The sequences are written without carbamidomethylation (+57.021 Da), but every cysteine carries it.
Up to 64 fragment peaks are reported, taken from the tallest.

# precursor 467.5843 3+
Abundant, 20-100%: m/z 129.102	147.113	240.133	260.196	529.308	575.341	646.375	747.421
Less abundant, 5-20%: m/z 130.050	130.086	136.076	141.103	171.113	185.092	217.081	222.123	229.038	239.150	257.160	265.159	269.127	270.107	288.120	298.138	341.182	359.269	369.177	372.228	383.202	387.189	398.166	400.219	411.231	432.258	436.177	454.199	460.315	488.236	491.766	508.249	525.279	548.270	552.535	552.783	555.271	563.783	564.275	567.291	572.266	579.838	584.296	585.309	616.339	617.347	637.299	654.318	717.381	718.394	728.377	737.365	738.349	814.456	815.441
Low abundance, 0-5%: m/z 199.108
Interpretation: KQPGNETADTVLK
ID confidence: 99%
Mods: none
Molecular formula: C59H101N17O22
Error: +0.3 ppm
Matched intensity: 57%
Species: Homo sapiens
Precursor neutral mass: 1399.731 Da
Fragment annotation: [(129.102, "y1-H2O"), (646.375, "y6"), (575.341, "y5"), (747.421, "y7"), (240.133, "b2-NH3"), (260.196, "y2"), (147.113, "y1"), (239.150, "b2-H2O"), (508.249, "b5-NH3"), (398.166, "PGNE internal"), (525.279, "b5"), (654.318, "b6"), (369.177, "b7-H2O^2+"), (257.160, "b2"), (460.315, "y4"), (130.086, "y1-NH3"), (288.120, "TAD internal"), (738.349, "b7-NH3"), (564.275, "y11-NH3^2+"), (637.299, "b6-NH3"), (411.231, "b4"), (563.783, "y11-H2O^2+"), (270.107, "TAD-H2O internal"), (737.365, "b7-H2O"), (359.269, "y3"), (387.189, "ADTV internal")]
Likely interfering peptide: KSPSPSPTSPGSLR/3 at m/z 466.58, with b4 400.219, y4 432.258, y5 529.308, y6 616.339

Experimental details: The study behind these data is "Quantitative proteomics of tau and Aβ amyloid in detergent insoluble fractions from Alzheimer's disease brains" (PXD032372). Sample origin: Homo sapiens. Experimental condition: material: frontal cortex; clinical group: Alzheimer's disease. The digestion used Lys-N. Fragment spectra were generated by HCD and measured on Orbitrap Eclipse.